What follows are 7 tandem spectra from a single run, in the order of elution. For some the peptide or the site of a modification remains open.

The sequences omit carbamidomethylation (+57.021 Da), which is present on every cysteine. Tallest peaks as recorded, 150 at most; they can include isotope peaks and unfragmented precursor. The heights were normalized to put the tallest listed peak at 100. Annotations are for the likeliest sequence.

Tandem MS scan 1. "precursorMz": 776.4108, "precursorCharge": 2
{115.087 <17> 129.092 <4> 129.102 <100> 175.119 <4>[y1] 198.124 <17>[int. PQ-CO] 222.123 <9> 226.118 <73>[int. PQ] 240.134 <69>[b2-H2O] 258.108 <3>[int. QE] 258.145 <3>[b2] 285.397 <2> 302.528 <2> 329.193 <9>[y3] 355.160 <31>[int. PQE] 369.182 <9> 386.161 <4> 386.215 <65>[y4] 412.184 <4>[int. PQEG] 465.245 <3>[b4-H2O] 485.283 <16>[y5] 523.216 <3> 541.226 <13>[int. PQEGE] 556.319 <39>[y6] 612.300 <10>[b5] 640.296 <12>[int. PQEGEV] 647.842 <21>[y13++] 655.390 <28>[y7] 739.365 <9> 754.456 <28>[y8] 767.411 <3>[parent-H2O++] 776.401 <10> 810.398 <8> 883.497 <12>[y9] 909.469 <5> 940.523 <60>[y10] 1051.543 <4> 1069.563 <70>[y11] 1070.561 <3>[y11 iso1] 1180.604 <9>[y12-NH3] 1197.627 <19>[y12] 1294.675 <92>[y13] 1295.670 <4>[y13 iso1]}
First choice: EKPQEGEVVAVGPGR
Posterior probability: 99%
PTMs: none; Elemental formula: C66H110N20O23; Calculated monoisotopic mass: 1550.8053 Da; Precursor error: +1.1 ppm; Bond coverage: 12 of 14

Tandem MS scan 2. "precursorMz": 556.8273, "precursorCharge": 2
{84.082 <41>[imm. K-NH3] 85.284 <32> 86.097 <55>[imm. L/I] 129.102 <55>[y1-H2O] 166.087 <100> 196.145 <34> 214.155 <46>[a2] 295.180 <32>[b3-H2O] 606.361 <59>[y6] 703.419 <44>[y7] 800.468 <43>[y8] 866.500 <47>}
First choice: QLAPPPPPAPK
Posterior probability: 90%
PTMs: none; Elemental formula: C53H85N13O13; Calculated monoisotopic mass: 1111.6390 Da; Precursor error: +1.0 ppm; Bond coverage: 3 of 10

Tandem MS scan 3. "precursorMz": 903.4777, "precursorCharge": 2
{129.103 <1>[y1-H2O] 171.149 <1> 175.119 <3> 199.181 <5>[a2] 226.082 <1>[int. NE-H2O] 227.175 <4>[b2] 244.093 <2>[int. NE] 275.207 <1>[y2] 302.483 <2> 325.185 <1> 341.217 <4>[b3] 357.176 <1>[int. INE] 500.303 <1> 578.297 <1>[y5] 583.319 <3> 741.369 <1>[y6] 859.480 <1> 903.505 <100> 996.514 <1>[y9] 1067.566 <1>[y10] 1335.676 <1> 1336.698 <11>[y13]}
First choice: IINEPTAAALAYGMDKK
Posterior probability: 99%
PTMs: none; Elemental formula: C80H132N20O25S; Calculated monoisotopic mass: 1804.9393 Da; Precursor error: +0.8 ppm; Bond coverage: 8 of 16

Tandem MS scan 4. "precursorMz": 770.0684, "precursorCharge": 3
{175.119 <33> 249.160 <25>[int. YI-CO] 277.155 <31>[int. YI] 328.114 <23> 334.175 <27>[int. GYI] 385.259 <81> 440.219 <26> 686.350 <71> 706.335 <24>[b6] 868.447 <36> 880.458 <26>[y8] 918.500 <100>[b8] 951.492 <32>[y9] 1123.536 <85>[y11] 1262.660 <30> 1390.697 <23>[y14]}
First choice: LDEKGYIVPGLGDAGDRLYGTV
Posterior probability: 60%

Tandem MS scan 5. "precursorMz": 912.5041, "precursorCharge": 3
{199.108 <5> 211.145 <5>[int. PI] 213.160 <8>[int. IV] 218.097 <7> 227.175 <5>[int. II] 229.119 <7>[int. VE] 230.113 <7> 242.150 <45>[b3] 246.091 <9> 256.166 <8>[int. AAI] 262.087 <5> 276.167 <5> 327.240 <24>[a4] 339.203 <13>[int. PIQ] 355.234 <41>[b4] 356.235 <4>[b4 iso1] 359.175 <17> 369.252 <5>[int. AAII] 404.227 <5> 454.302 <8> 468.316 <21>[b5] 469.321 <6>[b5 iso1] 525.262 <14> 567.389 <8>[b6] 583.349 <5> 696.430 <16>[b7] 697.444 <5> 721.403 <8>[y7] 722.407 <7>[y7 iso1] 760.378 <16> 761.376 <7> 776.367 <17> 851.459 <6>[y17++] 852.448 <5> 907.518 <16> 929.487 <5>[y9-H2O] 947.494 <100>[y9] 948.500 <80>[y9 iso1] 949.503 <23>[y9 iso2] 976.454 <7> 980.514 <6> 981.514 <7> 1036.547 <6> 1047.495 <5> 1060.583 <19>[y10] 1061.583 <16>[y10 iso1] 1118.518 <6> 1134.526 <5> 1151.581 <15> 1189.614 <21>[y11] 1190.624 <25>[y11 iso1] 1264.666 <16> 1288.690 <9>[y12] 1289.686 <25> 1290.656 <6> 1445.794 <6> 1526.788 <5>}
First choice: VAAIIVEPIQGEAGVVELPEGYLAAAR
Posterior probability: 65%
Other possibilities: VAALIVEPIQGEAGVVELPEGYLAAAR (25%)
These differ only by I and L, which have the same mass.
Probable second peptide in the scan: LATQIGSGLTGVLYVLDEPSIGLHQR, charge 3, m/z 913.17; its peaks: y9 1036.547, y10 1151.581, y11 1264.666, y13 1526.788

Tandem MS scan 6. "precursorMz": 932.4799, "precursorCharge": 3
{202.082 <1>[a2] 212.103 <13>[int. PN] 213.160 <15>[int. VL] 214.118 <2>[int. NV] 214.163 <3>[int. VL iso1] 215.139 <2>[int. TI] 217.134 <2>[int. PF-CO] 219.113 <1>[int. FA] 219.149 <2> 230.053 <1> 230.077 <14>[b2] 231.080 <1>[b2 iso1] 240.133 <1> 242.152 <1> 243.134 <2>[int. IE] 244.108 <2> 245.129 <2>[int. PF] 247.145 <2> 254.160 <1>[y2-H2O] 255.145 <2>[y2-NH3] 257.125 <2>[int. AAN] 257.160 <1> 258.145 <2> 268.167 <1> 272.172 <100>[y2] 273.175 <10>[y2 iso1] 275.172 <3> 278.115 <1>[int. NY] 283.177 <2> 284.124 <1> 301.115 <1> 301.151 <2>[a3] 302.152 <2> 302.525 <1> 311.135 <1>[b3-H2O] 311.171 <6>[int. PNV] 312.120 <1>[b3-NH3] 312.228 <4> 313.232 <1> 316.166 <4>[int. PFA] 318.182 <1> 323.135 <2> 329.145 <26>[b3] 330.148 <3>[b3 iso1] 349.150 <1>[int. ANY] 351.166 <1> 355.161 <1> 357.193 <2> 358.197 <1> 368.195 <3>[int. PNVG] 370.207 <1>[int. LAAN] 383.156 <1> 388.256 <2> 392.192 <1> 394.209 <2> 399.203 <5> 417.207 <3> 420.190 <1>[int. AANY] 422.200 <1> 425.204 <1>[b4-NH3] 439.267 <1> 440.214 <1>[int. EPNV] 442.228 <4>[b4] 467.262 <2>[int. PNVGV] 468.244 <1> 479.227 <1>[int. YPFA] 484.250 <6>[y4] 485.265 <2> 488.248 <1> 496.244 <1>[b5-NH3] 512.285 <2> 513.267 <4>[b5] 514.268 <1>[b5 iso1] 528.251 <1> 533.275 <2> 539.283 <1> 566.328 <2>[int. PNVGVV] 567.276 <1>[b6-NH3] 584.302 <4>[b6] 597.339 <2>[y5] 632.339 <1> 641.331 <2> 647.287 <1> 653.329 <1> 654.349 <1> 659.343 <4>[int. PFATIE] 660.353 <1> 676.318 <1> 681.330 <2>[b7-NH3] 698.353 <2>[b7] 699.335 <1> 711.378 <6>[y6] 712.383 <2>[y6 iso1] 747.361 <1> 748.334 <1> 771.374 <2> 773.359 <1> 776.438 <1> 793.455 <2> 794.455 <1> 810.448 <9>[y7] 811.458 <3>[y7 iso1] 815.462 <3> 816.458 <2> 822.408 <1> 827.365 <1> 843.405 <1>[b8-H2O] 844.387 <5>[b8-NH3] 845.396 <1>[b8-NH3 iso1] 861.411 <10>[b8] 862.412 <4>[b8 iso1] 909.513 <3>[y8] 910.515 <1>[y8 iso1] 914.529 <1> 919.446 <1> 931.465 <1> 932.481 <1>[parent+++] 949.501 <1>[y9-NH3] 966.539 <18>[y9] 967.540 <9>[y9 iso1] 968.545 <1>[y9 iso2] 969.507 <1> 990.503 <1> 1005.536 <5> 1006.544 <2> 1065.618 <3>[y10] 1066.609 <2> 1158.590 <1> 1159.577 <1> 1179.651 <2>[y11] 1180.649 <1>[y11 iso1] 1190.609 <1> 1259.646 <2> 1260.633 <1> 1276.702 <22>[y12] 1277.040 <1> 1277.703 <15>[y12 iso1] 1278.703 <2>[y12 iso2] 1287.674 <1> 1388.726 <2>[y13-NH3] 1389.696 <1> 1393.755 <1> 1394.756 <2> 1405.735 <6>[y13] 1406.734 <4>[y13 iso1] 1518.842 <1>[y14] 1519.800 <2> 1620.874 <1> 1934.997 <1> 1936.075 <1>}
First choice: NDVLAANYPFATIEPNVGVVNLPDPR
Posterior probability: 99%
PTMs: none; Elemental formula: C126H195N33O39; Calculated monoisotopic mass: 2794.4290 Da; Precursor error: -4.0 ppm; Bond coverage: 19 of 25

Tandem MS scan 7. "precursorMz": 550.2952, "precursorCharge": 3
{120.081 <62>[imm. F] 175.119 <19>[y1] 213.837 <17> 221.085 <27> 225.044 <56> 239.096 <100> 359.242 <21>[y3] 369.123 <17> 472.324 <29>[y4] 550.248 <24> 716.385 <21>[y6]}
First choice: WLTQFGSLDELIAR
Posterior probability: 90%
PTMs: none; Elemental formula: C76H117N19O22; Calculated monoisotopic mass: 1647.8621 Da; Precursor error: +1.0 ppm; Bond coverage: 4 of 13

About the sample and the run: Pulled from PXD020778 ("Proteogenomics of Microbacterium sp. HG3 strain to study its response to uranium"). Sample origin: Microbacterium sp. Sample details: strain: HG3. Proteolysis was carried out with trypsin. The instrument in this experiment was Q Exactive HF.